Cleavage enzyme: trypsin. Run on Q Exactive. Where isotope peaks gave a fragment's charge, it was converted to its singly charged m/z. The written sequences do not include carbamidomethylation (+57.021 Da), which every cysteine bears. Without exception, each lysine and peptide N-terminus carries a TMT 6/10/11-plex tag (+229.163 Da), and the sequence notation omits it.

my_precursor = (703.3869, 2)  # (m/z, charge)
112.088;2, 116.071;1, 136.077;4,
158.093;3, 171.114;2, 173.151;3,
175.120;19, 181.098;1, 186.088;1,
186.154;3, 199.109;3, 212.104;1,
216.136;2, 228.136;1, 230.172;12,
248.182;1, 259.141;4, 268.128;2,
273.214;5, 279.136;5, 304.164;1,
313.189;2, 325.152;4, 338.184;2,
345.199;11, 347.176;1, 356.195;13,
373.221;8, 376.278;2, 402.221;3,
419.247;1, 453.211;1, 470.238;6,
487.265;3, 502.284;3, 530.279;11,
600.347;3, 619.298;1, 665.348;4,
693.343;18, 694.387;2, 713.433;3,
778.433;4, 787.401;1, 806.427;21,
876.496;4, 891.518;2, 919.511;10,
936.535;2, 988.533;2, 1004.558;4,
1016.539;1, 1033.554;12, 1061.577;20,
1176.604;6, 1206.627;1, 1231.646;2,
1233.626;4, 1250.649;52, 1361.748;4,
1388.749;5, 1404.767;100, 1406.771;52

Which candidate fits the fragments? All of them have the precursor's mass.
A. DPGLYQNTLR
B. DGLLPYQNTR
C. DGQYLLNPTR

Best fit: C
Matches (b and y ions) = 4 for A, 6 for B and 16 for C.

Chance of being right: 99%
Identified fragments:
806.427	b5
1061.577	y9
175.120	y1
693.343	b4
356.195	y3-NH3
1033.554	b7
230.172	intact tag
345.199	b1
530.279	b3
919.511	b6
373.221	y3
470.238	y4-NH3
665.348	a4
136.077	imm Y
1004.558	y8
778.433	a5
876.496	y7
259.141	y2-NH3
487.265	y4
158.093	y1-NH3
600.347	y5
502.284	a3
713.433	y6
402.221	b2
112.088	imm R-NH3
694.387	precursor-H2O++
1231.646	b9
891.518	a6